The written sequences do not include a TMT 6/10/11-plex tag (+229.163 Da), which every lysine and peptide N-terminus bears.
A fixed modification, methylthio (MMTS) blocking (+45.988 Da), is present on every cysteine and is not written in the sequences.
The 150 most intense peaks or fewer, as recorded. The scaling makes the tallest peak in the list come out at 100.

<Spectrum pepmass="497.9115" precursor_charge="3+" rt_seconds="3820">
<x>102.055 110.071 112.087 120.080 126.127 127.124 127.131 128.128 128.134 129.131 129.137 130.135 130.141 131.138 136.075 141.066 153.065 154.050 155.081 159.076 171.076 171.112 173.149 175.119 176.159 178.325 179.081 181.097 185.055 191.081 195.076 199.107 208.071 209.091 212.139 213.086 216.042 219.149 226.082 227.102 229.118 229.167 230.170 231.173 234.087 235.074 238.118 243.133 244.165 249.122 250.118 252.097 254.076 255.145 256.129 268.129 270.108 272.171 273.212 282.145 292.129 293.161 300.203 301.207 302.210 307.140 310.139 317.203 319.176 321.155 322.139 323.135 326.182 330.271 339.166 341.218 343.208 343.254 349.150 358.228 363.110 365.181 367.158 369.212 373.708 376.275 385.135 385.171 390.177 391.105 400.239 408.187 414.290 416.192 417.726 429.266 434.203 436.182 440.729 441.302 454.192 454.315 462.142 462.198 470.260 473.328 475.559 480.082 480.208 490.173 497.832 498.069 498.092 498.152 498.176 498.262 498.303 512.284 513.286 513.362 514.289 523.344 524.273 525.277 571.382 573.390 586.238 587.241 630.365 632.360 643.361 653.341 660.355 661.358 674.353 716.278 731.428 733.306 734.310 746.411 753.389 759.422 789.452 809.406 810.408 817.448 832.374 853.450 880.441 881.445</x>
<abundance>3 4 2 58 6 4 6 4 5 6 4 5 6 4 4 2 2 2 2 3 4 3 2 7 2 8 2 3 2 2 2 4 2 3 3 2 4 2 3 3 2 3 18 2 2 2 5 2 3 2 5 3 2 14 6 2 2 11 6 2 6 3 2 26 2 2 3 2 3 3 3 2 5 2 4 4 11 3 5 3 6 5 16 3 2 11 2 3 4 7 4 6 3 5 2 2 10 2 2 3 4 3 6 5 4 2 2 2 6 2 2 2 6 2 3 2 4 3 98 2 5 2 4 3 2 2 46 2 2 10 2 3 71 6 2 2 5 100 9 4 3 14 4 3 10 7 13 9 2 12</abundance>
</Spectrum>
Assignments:
175.119: y1 +R
272.171: y2 +P
343.208: y3 +A
586.238: y4 +Y(ph)
733.306: y5 +F
367.158: y5++
832.374: y6 +V
301.207: b1 +A
513.286: b3 +PD
660.355: b4 +F
759.422: b5 +V
255.145: y2-NH3
326.182: y3-NH3
716.278: y5-NH3
273.212: a1
632.360: a4
731.428: a5
213.086: internal PD
363.110: internal FY(ph)-CO
391.105: internal FY(ph)
462.142: internal FY(ph)A
490.173: internal VFY(ph)
112.087: imm R-NH3
120.080: imm F
136.075: imm Y
216.042: imm Y(ph)
230.170: tag ion
126.127: reporter
127.124: reporter
127.131: reporter
128.128: reporter
128.134: reporter
129.131: reporter
129.137: reporter
130.135: reporter
130.141: reporter
131.138: reporter
231.173: tag ion M+1
302.210: b1 M+1
514.289: b3 M+1
587.241: y4 M+1
661.358: b4 M+1
734.310: y5 M+1
Sequence: APDFVFY(ph)APR
Confidence: 0.99
Not ruled out: none found
Mods: phosphorylation on Y7
Mass error: -2.4 ppm
Precursor neutral mass: 1490.713 Da
Stretches of unproven order: P2-D3

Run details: Sample from Mus musculus. Conditions of this sample: strain: C57BL/6J; material: quadriceps muscle; extract: TiO2 phosphopeptide enrichment (acetyl-lysine flow-through); sex: female; mixed groups: young, aged, aged + Corylin, pooled reference. Peptides were generated by digestion with trypsin. Spectra were acquired on Orbitrap Fusion Lumos.